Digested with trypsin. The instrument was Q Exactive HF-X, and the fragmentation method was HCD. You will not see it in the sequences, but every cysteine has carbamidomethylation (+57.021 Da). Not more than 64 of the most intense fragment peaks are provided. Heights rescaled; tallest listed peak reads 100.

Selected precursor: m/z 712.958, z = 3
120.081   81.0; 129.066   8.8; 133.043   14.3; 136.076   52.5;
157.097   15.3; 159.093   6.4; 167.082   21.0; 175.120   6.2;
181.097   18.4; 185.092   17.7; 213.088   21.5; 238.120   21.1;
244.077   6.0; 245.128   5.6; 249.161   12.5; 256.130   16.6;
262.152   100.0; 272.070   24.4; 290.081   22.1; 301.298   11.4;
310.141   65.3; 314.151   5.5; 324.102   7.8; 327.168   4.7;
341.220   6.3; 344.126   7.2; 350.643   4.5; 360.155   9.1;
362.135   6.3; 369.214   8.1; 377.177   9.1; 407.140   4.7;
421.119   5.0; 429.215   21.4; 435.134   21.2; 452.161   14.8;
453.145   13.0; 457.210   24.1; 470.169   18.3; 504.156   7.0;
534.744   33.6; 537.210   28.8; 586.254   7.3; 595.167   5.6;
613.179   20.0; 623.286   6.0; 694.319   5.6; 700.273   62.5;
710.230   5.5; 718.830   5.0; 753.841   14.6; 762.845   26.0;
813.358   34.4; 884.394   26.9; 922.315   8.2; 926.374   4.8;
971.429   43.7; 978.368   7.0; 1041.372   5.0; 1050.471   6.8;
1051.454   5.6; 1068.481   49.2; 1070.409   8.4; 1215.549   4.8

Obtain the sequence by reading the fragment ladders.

The neutral mass is 2135.852 Da for the 3+ precursor at m/z 712.958.

The y series is read from the C-terminus and starts from water plus a proton (19.018):
y1 175.120: +156.102 = R
y2 262.152: +87.032 = S
y3 377.177: +115.025 = D
y4 537.210: +160.033 = C(+57.02)
y5 700.273: +163.063 = Y
y6 813.358: +113.085 = L/I
y7 884.394: +71.036 = A
y8 971.429: +87.035 = S
y9 1068.481: +97.052 = P
y10 1215.549: +147.068 = F
Whole peptide (MH+) minus the last y ion: 921.31 = an unresolved gap

b-ion ladder, read starting at the N-terminus, from a single proton (1.007):
b2 290.081: +289.074 = tentatively C(+57.02) + E, order unknown
b3 453.145: +163.064 = Y
b4 613.179: +160.034 = C(+57.02)
b5 710.230: +97.051 = P
b7 922.315: +212.085 = tentatively D + P, order unknown

Result: {289.074}YCP{212.085}FPSALYCDSR, incomplete where a mass is shown. L is written for L/I.

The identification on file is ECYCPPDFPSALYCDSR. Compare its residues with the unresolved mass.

289.074 = EC(+57.02) (calculated 289.073)
212.085 = PD (calculated 212.080)
Whole peptide: calculated 2135.839 Da, measured 2135.852.

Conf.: 99%
Fragment ions:
120.081,imm. F
133.043,imm. C(cam)
136.076,imm. Y
157.097,int PS-CO
167.082,int PS-H2O
175.120,y1
185.092,int PS
213.088,int PD
238.120,int PSA-H2O
245.128,y2-NH3
256.130,int PSA
262.152,y2
272.070,b2-H2O
290.081,b2
310.141,int PPD
324.102,int CY
350.643,y5++
360.155,y3-NH3
369.214,int PSAL
377.177,y3
435.134,b3-H2O
453.145,b3
457.210,int PPDF
470.169,int CPPD
534.744,y9++
537.210,y4
595.167,b4-H2O
613.179,b4
700.273,y5
710.230,b5
753.841,y13-H2O++
762.845,y13++
813.358,y6
884.394,y7
922.315,b7
971.429,y8
1050.471,y9-H2O
1051.454,y9-NH3
1068.481,y9
1215.549,y10